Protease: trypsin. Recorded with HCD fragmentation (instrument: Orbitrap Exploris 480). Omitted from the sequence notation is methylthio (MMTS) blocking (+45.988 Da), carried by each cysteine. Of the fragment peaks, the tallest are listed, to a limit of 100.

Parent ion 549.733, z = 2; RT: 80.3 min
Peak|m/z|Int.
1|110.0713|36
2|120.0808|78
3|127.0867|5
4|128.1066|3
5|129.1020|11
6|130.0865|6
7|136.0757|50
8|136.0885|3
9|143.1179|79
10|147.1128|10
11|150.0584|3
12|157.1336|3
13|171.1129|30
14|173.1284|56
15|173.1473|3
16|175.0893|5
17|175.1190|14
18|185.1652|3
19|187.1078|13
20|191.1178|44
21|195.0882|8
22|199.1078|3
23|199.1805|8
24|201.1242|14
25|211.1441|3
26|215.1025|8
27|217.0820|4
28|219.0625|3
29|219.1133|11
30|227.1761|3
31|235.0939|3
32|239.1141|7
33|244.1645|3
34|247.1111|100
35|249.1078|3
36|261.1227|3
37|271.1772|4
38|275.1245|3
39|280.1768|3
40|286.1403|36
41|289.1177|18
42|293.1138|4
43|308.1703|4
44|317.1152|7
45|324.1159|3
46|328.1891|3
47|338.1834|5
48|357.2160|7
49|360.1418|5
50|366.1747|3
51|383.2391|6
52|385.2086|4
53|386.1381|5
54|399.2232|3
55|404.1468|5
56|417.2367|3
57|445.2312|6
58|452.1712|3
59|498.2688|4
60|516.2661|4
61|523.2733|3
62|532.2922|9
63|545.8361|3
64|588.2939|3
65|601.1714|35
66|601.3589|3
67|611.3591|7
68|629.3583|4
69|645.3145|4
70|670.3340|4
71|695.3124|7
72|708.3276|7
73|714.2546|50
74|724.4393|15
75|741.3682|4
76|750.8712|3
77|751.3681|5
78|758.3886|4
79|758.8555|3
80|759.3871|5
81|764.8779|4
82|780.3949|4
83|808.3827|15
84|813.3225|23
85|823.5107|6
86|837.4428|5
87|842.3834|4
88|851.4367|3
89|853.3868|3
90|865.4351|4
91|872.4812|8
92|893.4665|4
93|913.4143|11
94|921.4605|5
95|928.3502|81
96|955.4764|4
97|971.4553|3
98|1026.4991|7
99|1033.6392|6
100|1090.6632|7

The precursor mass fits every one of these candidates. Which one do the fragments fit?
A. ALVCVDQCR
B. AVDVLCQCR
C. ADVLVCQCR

It is B, AVDVLCQCR. Counting the matched b and y ions gives 3 for A, 10 for B and 7 for C.

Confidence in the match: 99%
Peak labels: 143.1179 = a2, 171.1129 = b2, 175.1190 = y1, 286.1403 = b3, 324.1159 = y2, 328.1891 = int DVL, 357.2160 = a4, 385.2086 = b4, 452.1712 = y3, 601.1714 = y4, 714.2546 = y5, 813.3225 = y6, 928.3502 = y7